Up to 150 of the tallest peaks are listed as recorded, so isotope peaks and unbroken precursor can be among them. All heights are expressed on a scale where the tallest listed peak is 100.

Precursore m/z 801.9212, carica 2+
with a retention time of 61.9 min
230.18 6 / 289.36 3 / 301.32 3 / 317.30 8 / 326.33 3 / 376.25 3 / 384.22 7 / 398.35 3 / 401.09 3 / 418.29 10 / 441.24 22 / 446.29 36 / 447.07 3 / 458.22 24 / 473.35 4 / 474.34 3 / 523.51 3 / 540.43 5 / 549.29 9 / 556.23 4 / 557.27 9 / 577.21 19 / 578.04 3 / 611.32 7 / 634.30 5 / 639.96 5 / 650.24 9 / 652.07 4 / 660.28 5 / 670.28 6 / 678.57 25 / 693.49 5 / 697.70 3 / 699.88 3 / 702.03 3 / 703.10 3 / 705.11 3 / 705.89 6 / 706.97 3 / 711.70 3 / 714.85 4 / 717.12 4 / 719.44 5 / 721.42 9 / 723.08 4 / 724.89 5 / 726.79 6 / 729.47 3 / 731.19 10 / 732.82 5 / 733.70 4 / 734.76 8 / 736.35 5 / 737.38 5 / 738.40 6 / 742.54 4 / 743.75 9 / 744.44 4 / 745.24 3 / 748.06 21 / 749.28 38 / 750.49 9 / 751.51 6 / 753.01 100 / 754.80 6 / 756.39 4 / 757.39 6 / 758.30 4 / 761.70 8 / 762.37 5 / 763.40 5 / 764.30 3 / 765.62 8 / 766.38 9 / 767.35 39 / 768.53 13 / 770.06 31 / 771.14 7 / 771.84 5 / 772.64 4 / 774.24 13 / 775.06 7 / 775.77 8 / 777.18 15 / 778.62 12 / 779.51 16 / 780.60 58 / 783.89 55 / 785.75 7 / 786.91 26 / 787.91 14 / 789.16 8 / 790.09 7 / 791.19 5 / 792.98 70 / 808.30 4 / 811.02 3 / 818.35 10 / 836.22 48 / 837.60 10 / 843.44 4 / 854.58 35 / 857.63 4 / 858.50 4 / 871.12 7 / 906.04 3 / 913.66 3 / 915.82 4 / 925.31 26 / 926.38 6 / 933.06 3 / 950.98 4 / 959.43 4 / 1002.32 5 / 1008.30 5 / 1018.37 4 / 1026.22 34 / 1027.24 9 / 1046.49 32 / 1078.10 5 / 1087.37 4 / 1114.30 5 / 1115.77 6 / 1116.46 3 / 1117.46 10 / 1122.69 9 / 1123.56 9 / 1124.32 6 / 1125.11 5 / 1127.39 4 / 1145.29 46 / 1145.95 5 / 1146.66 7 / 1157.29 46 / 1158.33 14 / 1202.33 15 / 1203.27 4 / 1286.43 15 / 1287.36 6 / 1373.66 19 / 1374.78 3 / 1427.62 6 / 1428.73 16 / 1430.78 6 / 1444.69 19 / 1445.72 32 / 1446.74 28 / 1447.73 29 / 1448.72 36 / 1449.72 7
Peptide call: (tmt)-SEMTASPLVGPER (firm)
Share of listed intensity explained: 39% | Bonds covered: 11 of 12 | Order not fixed by the main ion series: P11-E12
Peaks accounted for: 317.30 = b1; 401.09 = y3; 418.29 = a2; 446.29 = b2; 458.22 = y4; 549.29 = a3; 557.27 = y5; 577.21 = b3; 578.04 = b3 iso1; 650.24 = a4; 660.28 = b4-H2O; 670.28 = y6; 721.42 = a5; 731.19 = b5-H2O; 749.28 = b5; 767.35 = y7; 768.53 = y7 iso1; 792.98 = parent-H2O^2+; 818.35 = b6-H2O; 836.22 = b6; 854.58 = y8; 925.31 = y9; 926.38 = y9 iso1; 1026.22 = y10; 1027.24 = y10 iso1; 1046.49 = b8; 1145.29 = b9; 1157.29 = y11; 1158.33 = y11 iso1; 1202.33 = b10; 1203.27 = b10 iso1; 1286.43 = y12; 1287.36 = y12 iso1; 1428.73 = b12

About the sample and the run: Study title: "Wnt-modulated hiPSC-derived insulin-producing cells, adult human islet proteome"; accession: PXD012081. The sample comes from Homo sapiens. The proteins had been digested by trypsin. Instrument: Orbitrap Fusion, CID. MS2 resolution: low (0.5 m/z tolerance).